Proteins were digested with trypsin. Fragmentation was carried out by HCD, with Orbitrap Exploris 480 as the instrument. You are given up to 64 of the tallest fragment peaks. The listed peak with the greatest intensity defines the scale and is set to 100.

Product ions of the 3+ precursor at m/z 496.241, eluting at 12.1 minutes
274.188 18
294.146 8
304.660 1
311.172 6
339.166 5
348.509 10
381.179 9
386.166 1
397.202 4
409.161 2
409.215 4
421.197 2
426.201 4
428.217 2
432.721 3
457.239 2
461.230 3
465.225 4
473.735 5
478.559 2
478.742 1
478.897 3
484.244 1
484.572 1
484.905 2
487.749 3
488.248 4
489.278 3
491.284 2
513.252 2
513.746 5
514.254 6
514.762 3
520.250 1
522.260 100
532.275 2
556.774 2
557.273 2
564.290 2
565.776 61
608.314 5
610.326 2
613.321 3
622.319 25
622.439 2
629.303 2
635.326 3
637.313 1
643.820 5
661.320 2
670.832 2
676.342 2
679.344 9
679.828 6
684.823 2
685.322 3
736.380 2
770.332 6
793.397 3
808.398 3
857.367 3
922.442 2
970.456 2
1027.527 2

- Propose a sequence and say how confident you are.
  ENLSPEREEEVR
Confidence: 99%

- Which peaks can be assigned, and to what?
  274.188 is y2, 532.275 is y4, 661.320 is y5, 409.215 is y6^2, 473.735 is y7^2, 522.260 is y8^2, 565.776 is y9^2, 622.319 is y10^2, 679.344 is y11^2, 514.254 is y4-H2O, 465.225 is y7-NH3^2, 513.252 is y8-H2O^2, 513.746 is y8-NH3^2, 556.774 is y9-H2O^2, 557.273 is y9-NH3^2, 613.321 is y10-H2O^2, 670.832 is y11-NH3^2, 339.166 is b3-H2O, 426.201 is b4-H2O, 808.398 is b7-H2O, 770.332 is internal-PEREEE